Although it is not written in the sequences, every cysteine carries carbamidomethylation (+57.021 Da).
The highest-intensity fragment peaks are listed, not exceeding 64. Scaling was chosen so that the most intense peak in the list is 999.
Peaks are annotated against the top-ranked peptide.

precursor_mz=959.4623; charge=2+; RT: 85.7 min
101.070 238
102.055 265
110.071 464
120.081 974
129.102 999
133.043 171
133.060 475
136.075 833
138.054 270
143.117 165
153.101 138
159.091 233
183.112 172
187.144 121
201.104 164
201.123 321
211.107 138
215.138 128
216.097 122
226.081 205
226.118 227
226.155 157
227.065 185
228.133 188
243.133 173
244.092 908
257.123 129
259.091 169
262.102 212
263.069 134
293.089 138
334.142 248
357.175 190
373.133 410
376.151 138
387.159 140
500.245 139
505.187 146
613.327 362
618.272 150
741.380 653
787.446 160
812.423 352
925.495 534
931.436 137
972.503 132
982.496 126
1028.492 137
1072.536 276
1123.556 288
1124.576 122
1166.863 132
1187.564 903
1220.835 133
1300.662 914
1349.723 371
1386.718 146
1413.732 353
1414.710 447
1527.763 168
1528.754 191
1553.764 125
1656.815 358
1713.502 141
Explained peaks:
* 133.06 = y1 +N
* 262.10 = y2 +E
* 505.19 = y4 +NE
* 618.27 = y5 +L
* 387.16 = b3 +DDR
* 500.25 = b4 +L
* 613.33 = b5 +L
* 741.38 = b6 +Q
* 812.42 = b7 +A
* 925.50 = b8 +L
* 1072.54 = b9 +M(ox)
* 1187.56 = b10 +D
* 1300.66 = b11 +I
* 1413.73 = b12 +L
* 1527.76 = b13 +N
* 1656.82 = b14 +E
* 244.09 = y2-H2O
* 373.13 = y3-H2O
* 228.13 = int(LN)
* 259.09 = int(EE)
* 263.07 = int(M(ox)D)
* 357.18 = int(LNE)
* 376.15 = int(LM(ox)D)
* 101.07 = imm(Q)
* 102.06 = imm(E)
* 1528.75 = b13 iso1
Possible sequences:
1) DDRLLQALM(ox)DILNEEN	0.99
Theoretical neutral mass: 1916.9150 Da
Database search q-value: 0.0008
Neutral mass: 1916.910 Da

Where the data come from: Organisms in this study: Homo sapiens and Mus musculus. The spectra come from peptides that were not subjected to protease digestion. The mass spectrometer was Q Exactive.